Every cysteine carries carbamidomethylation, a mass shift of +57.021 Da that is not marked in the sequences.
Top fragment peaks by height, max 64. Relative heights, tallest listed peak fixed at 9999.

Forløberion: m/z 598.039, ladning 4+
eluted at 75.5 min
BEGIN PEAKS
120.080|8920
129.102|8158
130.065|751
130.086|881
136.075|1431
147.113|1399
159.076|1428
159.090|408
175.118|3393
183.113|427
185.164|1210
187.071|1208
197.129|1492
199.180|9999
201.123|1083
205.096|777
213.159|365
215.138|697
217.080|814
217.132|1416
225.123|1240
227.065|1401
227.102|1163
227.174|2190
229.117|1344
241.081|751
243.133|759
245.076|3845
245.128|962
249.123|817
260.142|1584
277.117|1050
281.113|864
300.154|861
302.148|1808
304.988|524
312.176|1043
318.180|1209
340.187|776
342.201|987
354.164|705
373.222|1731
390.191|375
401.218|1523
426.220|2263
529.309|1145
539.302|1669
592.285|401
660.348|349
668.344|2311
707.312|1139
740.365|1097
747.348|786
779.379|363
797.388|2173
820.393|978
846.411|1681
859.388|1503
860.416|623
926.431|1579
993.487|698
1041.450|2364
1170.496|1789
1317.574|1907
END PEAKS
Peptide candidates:
1. LIDAMKPFGVFEDEEELNHR | 99%
Elemental formula: C106H161N27O34S; Calculated monoisotopic mass: 2388.1420 Da; Share of listed intensity explained: 69%; Cleavages seen: 13 of 19; Source protein: Poly(A) polymerase gamma (Papolg, Q6PCL9); Protein's organism: Mus musculus; Order not fixed by the main ion series: A4-K6, P7-V10
Annotation:
y1: 175.118
y2: 312.176
y3: 426.220
y4: 539.302
y5: 668.344
y6: 797.388
y7: 926.431
y8: 1041.450
y9: 1170.496
y10: 1317.574
y14^2: 859.388
b2: 227.174
b3: 342.201
y6-18: 779.379
y6-18^2: 390.191
a2: 199.180
internal DA-28: 159.076
internal DA: 187.071
internal ID-28: 201.123
internal FG: 205.096
internal EL-28: 215.138
internal ED-28: 217.080
internal PF-28: 217.132
internal EL-18: 225.123
internal ED-18: 227.065
internal ID: 229.117
internal EL: 243.133
internal ED: 245.076
internal PF: 245.128
internal FE-28: 249.123
internal MK: 260.142
internal FE: 277.117
internal IDA: 300.154
internal PFG: 302.148
internal KPF: 373.222
internal PFGV: 401.218
imm F: 120.080

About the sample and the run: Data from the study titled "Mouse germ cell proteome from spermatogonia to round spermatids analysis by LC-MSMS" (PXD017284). The sample analysed here came from Mus musculus. Sample conditions: material: male germ cells; fraction: fraction 1. The digest was prepared with trypsin. Tandem mass spectra were obtained on Q Exactive HF by means of HCD fragmentation.